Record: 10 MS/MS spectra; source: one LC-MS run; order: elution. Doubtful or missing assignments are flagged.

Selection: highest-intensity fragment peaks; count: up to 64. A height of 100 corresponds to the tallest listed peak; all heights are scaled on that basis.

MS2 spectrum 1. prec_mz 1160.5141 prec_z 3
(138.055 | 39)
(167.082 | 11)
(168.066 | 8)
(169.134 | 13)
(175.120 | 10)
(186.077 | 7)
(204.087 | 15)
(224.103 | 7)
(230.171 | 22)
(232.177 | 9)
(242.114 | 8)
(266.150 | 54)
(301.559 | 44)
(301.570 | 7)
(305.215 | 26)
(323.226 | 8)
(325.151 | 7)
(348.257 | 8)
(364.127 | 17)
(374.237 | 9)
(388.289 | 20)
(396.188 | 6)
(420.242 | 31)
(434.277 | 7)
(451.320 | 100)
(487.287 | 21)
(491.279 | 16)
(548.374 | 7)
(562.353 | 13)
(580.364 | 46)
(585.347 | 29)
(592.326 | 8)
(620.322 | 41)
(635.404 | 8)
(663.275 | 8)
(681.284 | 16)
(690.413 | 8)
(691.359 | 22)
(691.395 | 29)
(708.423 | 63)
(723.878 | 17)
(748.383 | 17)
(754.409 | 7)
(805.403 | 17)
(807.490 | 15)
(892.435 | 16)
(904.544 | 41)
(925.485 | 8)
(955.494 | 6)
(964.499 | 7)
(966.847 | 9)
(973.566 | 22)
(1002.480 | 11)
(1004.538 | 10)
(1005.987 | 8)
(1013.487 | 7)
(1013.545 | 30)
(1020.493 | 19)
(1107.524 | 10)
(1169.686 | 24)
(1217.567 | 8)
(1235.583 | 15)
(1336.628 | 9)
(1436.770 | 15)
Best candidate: (tmtpro)-DAEAGGSQSQTPGSTAS(ph)S(ph)EPVS(ph)PVQEK(tmtpro)
Conf.: long shot
Runners-up: (tmtpro)-DAEAGGSQSQTPGS(ph)TASS(ph)EPVS(ph)PVQEK(tmtpro) (long shot); (tmtpro)-DAEAGGSQSQTPGS(ph)TAS(ph)SEPVS(ph)PVQEK(tmtpro) (long shot); (tmtpro)-DAEAGGSQSQTPGST(ph)ASS(ph)EPVS(ph)PVQEK(tmtpro) (long shot)
Too few site-determining ions to place the modification firmly.
Explained peaks for the first candidate:
| m/z | ion |
|---|---|
| 451.320 | y1 |
| 580.364 | y2 |
| 708.423 | y3 |
| 807.490 | y4 |
| 904.544 | y5 |
| 420.242 | b1 |
| 491.279 | b2 |
| 620.322 | b3 |
| 691.359 | b4 |
| 748.383 | b5 |
| 805.403 | b6 |
| 892.435 | b7 |
| 1020.493 | b8 |
| 1107.524 | b9 |
| 1235.583 | b10 |
| 1336.628 | b11 |
| 562.353 | y2-H2O |
| 690.413 | y3-H2O |
| 691.395 | y3-NH3 |
| 973.566 | y6-H3PO4 |
| 487.287 | y6-H3PO4 2+ |
| 1169.686 | y8-H3PO4 |
| 585.347 | y8-H3PO4 2+ |
| 1002.480 | b8-H2O |
| 1217.567 | b10-H2O |
| 592.326 | a3 |
| 224.103 | int. PGS-H2O |
| 242.114 | int. PGS |
| 364.127 | int. PVS(ph) |
| 305.215 | cleaved tag |

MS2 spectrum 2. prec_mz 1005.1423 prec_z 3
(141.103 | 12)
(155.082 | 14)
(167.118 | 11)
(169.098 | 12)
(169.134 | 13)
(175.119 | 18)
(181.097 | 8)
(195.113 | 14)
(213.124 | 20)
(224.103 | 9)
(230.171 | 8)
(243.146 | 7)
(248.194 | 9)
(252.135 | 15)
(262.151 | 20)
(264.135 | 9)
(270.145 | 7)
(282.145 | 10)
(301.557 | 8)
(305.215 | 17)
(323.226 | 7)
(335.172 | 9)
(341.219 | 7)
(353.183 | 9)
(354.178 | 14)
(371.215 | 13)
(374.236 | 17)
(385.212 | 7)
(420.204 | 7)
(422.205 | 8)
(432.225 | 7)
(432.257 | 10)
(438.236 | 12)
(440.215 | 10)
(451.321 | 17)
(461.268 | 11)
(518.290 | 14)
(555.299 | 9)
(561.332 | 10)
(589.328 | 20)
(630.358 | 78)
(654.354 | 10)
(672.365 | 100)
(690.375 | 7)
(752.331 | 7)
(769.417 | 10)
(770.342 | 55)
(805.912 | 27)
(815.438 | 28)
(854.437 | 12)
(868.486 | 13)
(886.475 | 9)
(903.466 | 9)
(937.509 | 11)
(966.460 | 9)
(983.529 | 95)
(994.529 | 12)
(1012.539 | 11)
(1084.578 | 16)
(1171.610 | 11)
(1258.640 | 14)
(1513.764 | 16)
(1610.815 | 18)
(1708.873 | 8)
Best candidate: (tmtpro)-S(ph)SGAT(ph)PVSGPPPPSASSTPAGQPTAVSR selected as M+1
Conf.: toss-up
Runners-up: (tmtpro)-S(ph)SGATPVS(ph)GPPPPSASSTPAGQPTAVSR selected as M+1 (long shot); (tmtpro)-SS(ph)GAT(ph)PVSGPPPPSASSTPAGQPTAVSR selected as M+1 (long shot); (tmtpro)-SS(ph)GATPVS(ph)GPPPPSASSTPAGQPTAVSR selected as M+1 (long shot)
Too few site-determining ions to place the modification firmly.
Explained peaks for the first candidate:
| m/z | ion |
|---|---|
| 175.119 | y1 |
| 262.151 | y2 |
| 432.257 | y4 |
| 630.358 | y6 |
| 815.438 | y8 |
| 886.475 | y9 |
| 983.529 | y10 |
| 1084.578 | y11 |
| 1171.610 | y12 |
| 1258.640 | y13 |
| 1513.764 | y16 |
| 1610.815 | y17 |
| 805.912 | y17 2+ |
| 854.437 | y18 2+ |
| 461.268 | b2-H3PO4 |
| 518.290 | b3-H3PO4 |
| 589.328 | b4-H3PO4 |
| 770.342 | b5-H3PO4 |
| 966.460 | b7-H3PO4 |
| 141.103 | int. PA-CO |
| 155.082 | int. GP |
| 167.118 | int. PP-CO |
| 169.098 | int. PA |
| 195.113 | int. PP |
| 252.135 | int. GPP |
| 264.135 | int. PPS-H2O |
| 270.145 | int. TPA |
| 282.145 | int. PPS |
| 353.183 | int. PPSA |
| 354.178 | int. PAGQ |
| 438.236 | int. PVSGP |
| 440.215 | int. PPSAS |
| 305.215 | cleaved tag |

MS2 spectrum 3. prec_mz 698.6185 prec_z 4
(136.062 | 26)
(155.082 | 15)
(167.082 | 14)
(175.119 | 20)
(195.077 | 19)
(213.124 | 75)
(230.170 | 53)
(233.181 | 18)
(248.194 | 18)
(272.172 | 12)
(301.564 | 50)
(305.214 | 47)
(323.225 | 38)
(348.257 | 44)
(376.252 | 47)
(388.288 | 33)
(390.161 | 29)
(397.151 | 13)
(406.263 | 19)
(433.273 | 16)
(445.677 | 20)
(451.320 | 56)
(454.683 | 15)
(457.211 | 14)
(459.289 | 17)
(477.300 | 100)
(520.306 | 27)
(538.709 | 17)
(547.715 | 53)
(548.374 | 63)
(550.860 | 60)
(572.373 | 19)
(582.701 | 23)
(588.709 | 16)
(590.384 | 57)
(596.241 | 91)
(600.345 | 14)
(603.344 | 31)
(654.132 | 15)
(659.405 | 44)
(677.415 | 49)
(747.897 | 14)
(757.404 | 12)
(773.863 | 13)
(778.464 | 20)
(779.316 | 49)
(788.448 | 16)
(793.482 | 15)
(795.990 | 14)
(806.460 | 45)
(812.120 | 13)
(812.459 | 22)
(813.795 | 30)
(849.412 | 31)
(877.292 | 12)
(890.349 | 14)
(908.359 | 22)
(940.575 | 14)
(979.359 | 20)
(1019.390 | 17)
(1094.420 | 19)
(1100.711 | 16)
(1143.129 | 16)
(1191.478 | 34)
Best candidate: (tmtpro)-TNT(ph)MN(deam)GS(ph)K(tmtpro)SPVISRPK(tmtpro) selected as M+1
Conf.: toss-up
Explained peaks:
| m/z | ion |
|---|---|
| 451.320 | y1 |
| 548.374 | y2 |
| 1100.711 | y7 |
| 550.860 | y7 2+ |
| 406.263 | b1 |
| 520.306 | b2 |
| 603.344 | b3-H3PO4 |
| 849.412 | b5-H3PO4 |
| 305.214 | cleaved tag |

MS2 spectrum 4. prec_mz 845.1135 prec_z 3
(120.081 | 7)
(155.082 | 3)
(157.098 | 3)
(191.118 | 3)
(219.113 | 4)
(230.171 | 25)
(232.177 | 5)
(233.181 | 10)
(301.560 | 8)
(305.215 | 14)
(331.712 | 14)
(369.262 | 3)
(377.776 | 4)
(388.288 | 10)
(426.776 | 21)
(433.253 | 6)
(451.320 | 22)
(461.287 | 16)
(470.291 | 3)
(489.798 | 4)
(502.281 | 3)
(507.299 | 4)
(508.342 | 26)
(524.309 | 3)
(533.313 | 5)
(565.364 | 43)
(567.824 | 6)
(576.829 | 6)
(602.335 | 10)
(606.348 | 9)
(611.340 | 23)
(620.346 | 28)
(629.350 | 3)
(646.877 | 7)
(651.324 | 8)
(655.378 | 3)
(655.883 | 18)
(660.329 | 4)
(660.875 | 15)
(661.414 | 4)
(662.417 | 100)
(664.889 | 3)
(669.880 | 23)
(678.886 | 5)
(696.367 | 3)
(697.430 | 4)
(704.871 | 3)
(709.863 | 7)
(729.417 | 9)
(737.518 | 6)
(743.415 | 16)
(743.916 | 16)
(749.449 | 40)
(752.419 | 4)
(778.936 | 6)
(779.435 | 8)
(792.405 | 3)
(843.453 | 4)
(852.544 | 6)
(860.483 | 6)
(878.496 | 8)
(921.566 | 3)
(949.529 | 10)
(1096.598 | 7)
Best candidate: (tmtpro)-K(tmtpro)DS(ph)GSSSVFAESPGGK(tmtpro) selected as M+1
Conf.: very likely
Explained peaks:
| m/z | ion |
|---|---|
| 451.320 | y1 |
| 508.342 | y2 |
| 565.364 | y3 |
| 662.417 | y4 |
| 331.712 | y4 2+ |
| 749.449 | y5 |
| 878.496 | y6 |
| 949.529 | y7 |
| 1096.598 | y8 |
| 737.518 | b1 |
| 369.262 | b1 2+ |
| 852.544 | b2 |
| 426.776 | b2 2+ |
| 792.405 | b9 2+ |
| 860.483 | y6-H2O |
| 921.566 | b3-H3PO4 |
| 461.287 | b3-H3PO4 2+ |
| 489.798 | b4-H3PO4 2+ |
| 533.313 | b5-H3PO4 2+ |
| 576.829 | b6-H3PO4 2+ |
| 620.346 | b7-H3PO4 2+ |
| 660.329 | b7-H2O 2+ |
| 669.880 | b8-H3PO4 2+ |
| 709.863 | b8-H2O 2+ |
| 743.415 | b9-H3PO4 2+ |
| 778.936 | b10-H3PO4 2+ |
| 843.453 | b11-H3PO4 2+ |
| 155.082 | int. PG |
| 191.118 | int. FA-CO |
| 219.113 | int. FA |
| 120.081 | imm(F) |
| 305.215 | cleaved tag |
| 743.916 | b9-H3PO4 2+ M+1 |
| 779.435 | b10-H3PO4 2+ M+1 |

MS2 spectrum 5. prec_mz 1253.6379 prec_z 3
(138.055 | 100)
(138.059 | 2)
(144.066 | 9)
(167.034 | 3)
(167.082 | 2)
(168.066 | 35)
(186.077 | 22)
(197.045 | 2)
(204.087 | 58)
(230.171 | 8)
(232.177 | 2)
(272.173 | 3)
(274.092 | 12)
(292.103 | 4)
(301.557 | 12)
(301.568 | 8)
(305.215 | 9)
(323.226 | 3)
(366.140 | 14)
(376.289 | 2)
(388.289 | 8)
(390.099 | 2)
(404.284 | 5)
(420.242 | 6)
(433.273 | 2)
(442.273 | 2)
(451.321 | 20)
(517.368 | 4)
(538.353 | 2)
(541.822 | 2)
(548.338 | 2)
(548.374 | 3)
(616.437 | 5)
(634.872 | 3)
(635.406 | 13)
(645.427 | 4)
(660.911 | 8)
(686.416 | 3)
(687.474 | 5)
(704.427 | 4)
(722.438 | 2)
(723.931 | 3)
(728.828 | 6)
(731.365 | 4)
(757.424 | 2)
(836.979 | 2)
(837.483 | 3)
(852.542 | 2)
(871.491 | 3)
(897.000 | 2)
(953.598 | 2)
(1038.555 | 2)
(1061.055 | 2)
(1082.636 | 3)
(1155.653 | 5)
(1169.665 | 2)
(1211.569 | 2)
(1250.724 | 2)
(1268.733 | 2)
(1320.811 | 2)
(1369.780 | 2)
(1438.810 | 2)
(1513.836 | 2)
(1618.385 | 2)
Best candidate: (tmtpro)-DK(tmtpro)TESVTSGPLS(ph)PEGS(ph)PS(ph)K(tmtpro)SPSK(tmtpro)
Conf.: toss-up
Runners-up: (tmtpro)-DK(tmtpro)TESVTSGPLS(ph)PEGS(ph)PSK(tmtpro)S(ph)PSK(tmtpro) (long shot)
Too few site-determining ions to place the modification firmly.
Explained peaks for the first candidate:
| m/z | ion |
|---|---|
| 451.321 | y1 |
| 538.353 | y2 |
| 635.406 | y3 |
| 722.438 | y4 |
| 420.242 | b1 |
| 852.542 | b2 |
| 953.598 | b3 |
| 1082.636 | b4 |
| 541.822 | b4 2+ |
| 1169.665 | b5 |
| 1268.733 | b6 |
| 634.872 | b6 2+ |
| 1369.780 | b7 |
| 1513.836 | b9 |
| 757.424 | b9 2+ |
| 704.427 | y4-H2O |
| 1320.811 | y7-H3PO4 |
| 660.911 | y7-H3PO4 2+ |
| 1250.724 | b6-H2O |
| 1438.810 | b8-H2O |
| 897.000 | b12-H3PO4 2+ |
| 1038.555 | b15-H3PO4 2+ |
| 305.215 | cleaved tag |

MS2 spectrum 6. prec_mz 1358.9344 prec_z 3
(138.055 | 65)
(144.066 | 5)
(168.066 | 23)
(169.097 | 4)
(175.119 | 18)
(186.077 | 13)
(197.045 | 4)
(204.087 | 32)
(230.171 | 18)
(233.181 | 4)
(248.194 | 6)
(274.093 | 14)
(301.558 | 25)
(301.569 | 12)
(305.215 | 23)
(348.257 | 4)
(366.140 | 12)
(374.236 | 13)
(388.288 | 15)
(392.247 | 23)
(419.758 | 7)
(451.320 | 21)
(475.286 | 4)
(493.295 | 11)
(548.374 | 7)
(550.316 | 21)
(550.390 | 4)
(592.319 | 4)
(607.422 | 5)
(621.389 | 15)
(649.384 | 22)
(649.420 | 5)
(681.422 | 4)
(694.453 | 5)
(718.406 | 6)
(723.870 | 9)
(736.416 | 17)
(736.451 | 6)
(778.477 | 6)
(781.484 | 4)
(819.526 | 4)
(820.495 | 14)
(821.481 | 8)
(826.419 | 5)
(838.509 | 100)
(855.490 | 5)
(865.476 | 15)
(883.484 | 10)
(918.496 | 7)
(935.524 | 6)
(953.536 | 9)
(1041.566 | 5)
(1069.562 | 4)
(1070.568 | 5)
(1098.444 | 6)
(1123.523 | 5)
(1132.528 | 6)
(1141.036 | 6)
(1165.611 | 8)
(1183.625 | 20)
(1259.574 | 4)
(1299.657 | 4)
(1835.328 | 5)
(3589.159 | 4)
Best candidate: (tmtpro)-STGVSFWT(ph)QDSDENEQERQS(ph)DTEDGSSK(tmtpro)R selected as M+1
Conf.: toss-up
Runners-up: (tmtpro)-STGVSFWTQDS(ph)DENEQERQS(ph)DTEDGSSK(tmtpro)R selected as M+1 (long shot)
Too few site-determining ions to place the modification firmly.
Explained peaks for the first candidate:
| m/z | ion |
|---|---|
| 175.119 | y1 |
| 607.422 | y2 |
| 694.453 | y3 |
| 781.484 | y4 |
| 838.509 | y5 |
| 419.758 | y5 2+ |
| 953.536 | y6 |
| 1183.625 | y8 |
| 592.319 | y8 2+ |
| 392.247 | b1 |
| 493.295 | b2 |
| 550.316 | b3 |
| 649.384 | b4 |
| 736.416 | b5 |
| 883.484 | b6 |
| 1069.562 | b7 |
| 820.495 | y5-H2O |
| 821.481 | y5-NH3 |
| 935.524 | y6-H2O |
| 1165.611 | y8-H2O |
| 826.419 | y12-H3PO4 2+ |
| 1141.036 | y17-H3PO4 2+ |
| 475.286 | b2-H2O |
| 718.406 | b5-H2O |
| 865.476 | b6-H2O |
| 621.389 | a4 |
| 855.490 | a6 |
| 1041.566 | a7 |
| 305.215 | cleaved tag |
| 1070.568 | b7 M+1 |

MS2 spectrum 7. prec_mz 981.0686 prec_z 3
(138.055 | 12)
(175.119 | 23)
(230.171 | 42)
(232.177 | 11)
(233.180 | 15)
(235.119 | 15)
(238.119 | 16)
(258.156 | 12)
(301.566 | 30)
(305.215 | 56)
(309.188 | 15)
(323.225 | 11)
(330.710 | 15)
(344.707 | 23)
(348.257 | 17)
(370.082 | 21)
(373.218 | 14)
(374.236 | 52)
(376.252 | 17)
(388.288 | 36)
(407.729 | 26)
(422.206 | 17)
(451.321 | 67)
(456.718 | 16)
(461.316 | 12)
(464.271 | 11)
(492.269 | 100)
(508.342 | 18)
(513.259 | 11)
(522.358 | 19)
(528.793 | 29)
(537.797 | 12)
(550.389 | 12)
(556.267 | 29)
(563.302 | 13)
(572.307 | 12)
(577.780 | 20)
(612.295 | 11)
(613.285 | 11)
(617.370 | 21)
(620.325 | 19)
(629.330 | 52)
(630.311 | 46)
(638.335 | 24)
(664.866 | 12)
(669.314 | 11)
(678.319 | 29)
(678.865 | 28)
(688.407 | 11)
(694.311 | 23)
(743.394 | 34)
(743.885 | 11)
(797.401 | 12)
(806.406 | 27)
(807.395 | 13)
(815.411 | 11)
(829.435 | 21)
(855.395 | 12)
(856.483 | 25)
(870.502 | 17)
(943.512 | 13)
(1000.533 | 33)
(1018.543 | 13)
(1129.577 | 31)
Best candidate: (tmtpro)-RSS(ph)AGS(ph)LESNVEGSIIS(ph)S(ph)PHM(ox)R
Conf.: long shot
Runners-up: (tmtpro)-RSS(ph)AGS(ph)LESNVEGS(ph)IISS(ph)PHM(ox)R (long shot); (tmtpro)-RS(ph)SAGS(ph)LESNVEGSIIS(ph)S(ph)PHM(ox)R (long shot); (tmtpro)-RS(ph)SAGS(ph)LESNVEGS(ph)IISS(ph)PHM(ox)R (long shot)
Too few site-determining ions to place the modification firmly.
Explained peaks for the first candidate:
| m/z | ion |
|---|---|
| 175.119 | y1 |
| 556.267 | y4 |
| 461.316 | b1 |
| 422.206 | b5 2+ |
| 258.156 | y2-CH4SO |
| 492.269 | y4-CH4SO |
| 617.370 | b3-H3PO4 |
| 309.188 | b3-H3PO4 2+ |
| 688.407 | b4-H3PO4 |
| 344.707 | b4-H3PO4 2+ |
| 373.218 | b5-H3PO4 2+ |
| 456.718 | b6-H3PO4 2+ |
| 513.259 | b7-H3PO4 2+ |
| 577.780 | b8-H3PO4 2+ |
| 678.319 | b10-H3PO4 2+ |
| 305.215 | cleaved tag |

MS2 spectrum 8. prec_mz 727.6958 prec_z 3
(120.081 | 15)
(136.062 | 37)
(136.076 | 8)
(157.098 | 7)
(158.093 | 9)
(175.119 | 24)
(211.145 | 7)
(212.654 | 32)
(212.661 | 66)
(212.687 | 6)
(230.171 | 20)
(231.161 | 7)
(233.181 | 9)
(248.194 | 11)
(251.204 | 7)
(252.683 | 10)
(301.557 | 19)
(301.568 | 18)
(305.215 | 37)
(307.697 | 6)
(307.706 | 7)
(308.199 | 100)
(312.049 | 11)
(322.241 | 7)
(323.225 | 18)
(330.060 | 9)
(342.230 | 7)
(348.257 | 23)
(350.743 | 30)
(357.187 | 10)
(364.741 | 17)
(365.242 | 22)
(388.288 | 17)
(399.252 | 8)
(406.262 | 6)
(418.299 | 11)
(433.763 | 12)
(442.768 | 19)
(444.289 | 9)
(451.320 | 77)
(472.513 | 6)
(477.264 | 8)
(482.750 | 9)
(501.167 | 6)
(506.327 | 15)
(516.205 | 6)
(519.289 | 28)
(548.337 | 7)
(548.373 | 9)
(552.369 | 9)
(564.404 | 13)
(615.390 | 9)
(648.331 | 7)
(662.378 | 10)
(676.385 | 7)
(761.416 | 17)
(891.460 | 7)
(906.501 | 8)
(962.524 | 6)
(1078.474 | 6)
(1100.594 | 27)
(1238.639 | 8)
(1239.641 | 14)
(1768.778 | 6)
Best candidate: (tmtpro)-RAT(ph)ISS(ph)PLELEGTVSR selected as M+1
Conf.: likely
Runners-up: (tmtpro)-RAT(ph)IS(ph)SPLELEGTVSR selected as M+1 (long shot)
Too few site-determining ions to place the modification firmly.
Explained peaks for the first candidate:
| m/z | ion |
|---|---|
| 175.119 | y1 |
| 519.289 | y5 |
| 648.331 | y6 |
| 761.416 | y7 |
| 1100.594 | y10 |
| 231.161 | b1 2+ |
| 357.187 | b3 2+ |
| 158.093 | y1-NH3 |
| 615.390 | b3-H3PO4 |
| 308.199 | b3-H3PO4 2+ |
| 364.741 | b4-H3PO4 2+ |
| 305.215 | cleaved tag |
| 365.242 | b4-H3PO4 2+ M+1 |

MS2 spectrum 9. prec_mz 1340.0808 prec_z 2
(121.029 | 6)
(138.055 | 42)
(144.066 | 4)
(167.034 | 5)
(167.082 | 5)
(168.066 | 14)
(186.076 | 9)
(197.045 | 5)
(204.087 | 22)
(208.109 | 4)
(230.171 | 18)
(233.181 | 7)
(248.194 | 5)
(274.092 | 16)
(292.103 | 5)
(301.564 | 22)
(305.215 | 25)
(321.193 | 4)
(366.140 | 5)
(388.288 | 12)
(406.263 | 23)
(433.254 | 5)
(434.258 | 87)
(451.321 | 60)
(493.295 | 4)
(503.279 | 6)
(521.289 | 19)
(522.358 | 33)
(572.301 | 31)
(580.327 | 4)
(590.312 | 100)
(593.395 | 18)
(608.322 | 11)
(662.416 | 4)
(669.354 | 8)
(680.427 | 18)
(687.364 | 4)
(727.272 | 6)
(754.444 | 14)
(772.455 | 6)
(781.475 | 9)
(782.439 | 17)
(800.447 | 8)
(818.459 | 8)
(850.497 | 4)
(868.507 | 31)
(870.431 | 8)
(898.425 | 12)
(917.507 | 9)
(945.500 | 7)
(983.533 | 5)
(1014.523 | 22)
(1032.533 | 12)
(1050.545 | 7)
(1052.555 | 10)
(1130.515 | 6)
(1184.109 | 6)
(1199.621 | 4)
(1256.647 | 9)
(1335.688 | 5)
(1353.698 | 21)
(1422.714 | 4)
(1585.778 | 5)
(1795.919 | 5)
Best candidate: (tmtpro)-ESSPLY(ph)S(ph)PGFS(ph)DSTSAAK(tmtpro)
Conf.: toss-up
Runners-up: (tmtpro)-ESS(ph)PLYS(ph)PGFS(ph)DSTSAAK(tmtpro) (toss-up)
Too few site-determining ions to place the modification firmly.
Explained peaks for the first candidate:
| m/z | ion |
|---|---|
| 451.321 | y1 |
| 522.358 | y2 |
| 593.395 | y3 |
| 680.427 | y4 |
| 781.475 | y5 |
| 868.507 | y6 |
| 983.533 | y7 |
| 434.258 | b1 |
| 521.289 | b2 |
| 608.322 | b3 |
| 818.459 | b5 |
| 662.416 | y4-H2O |
| 850.497 | y6-H2O |
| 1052.555 | y8-H3PO4 |
| 1199.621 | y9-H3PO4 |
| 1256.647 | y10-H3PO4 |
| 1353.698 | y11-H3PO4 |
| 503.279 | b2-H2O |
| 590.312 | b3-H2O |
| 687.364 | b4-H2O |
| 800.447 | b5-H2O |
| 1130.515 | b7-H3PO4 |
| 406.263 | a1 |
| 493.295 | a2 |
| 580.327 | a3 |
| 305.215 | cleaved tag |

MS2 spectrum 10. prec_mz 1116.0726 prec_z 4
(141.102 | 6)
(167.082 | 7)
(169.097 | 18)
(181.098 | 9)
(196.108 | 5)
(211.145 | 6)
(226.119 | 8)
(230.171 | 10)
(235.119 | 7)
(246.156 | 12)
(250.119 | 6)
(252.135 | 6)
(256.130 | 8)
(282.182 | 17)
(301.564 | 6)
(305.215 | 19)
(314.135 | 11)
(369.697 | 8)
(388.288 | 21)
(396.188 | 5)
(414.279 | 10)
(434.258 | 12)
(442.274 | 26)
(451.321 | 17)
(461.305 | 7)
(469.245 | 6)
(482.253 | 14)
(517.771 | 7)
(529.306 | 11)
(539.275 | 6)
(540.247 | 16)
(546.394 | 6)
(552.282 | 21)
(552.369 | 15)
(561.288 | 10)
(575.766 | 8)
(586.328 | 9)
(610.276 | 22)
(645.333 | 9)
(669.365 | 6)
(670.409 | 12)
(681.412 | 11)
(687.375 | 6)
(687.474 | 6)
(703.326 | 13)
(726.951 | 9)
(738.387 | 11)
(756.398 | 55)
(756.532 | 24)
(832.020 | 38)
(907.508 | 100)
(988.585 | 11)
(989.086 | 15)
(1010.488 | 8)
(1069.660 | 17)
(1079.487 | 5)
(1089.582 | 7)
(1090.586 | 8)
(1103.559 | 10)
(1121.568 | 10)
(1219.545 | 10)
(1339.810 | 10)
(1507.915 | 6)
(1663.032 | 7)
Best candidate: (tmtpro)-HSGTS(ph)PQAS(ph)PALLTEEGSPTAPTDPILK(tmtpro)PEETK(tmtpro) selected as M+2
Conf.: likely
Runners-up: (tmtpro)-HSGTS(ph)PQASPALLTEEGS(ph)PTAPTDPILK(tmtpro)PEETK(tmtpro) selected as M+2 (long shot)
Too few site-determining ions to place the modification firmly.
Explained peaks for the first candidate:
| m/z | ion |
|---|---|
| 451.321 | y1 |
| 552.369 | y2 |
| 681.412 | y3 |
| 907.508 | y5 |
| 1339.810 | y6 |
| 670.409 | y6 2+ |
| 726.951 | y7 2+ |
| 1663.032 | y9 |
| 832.020 | y9 2+ |
| 988.585 | y12 2+ |
| 442.274 | b1 |
| 529.306 | b2 |
| 586.328 | b3 |
| 687.375 | b4 |
| 1079.487 | b7 |
| 540.247 | b7 2+ |
| 575.766 | b8 2+ |
| 669.365 | b4-H2O |
| 756.398 | b5-H3PO4 |
| 1219.545 | b9-H3PO4 |
| 610.276 | b9-H3PO4 2+ |
| 414.279 | a1 |
| 141.102 | int. PA-CO |
| 169.097 | int. PA |
| 211.145 | int. PI |
| 226.119 | int. PQ |
| 282.182 | int. PAL |
| 314.135 | int. PTD |
| 546.394 | int. LK(tmtpro) |
| 756.532 | int. PILK(tmtpro) |
| 305.215 | cleaved tag |
| 989.086 | y12 2+ M+1 |

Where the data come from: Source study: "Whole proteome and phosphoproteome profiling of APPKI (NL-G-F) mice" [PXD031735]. Species sampled: Mus musculus. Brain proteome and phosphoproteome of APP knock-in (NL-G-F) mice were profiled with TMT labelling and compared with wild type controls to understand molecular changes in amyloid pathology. Conditions of this sample: material: brain. Enzymatic digestion was performed using trypsin. The measurements used Q Exactive HF as the mass spectrometer and HCD for fragmentation.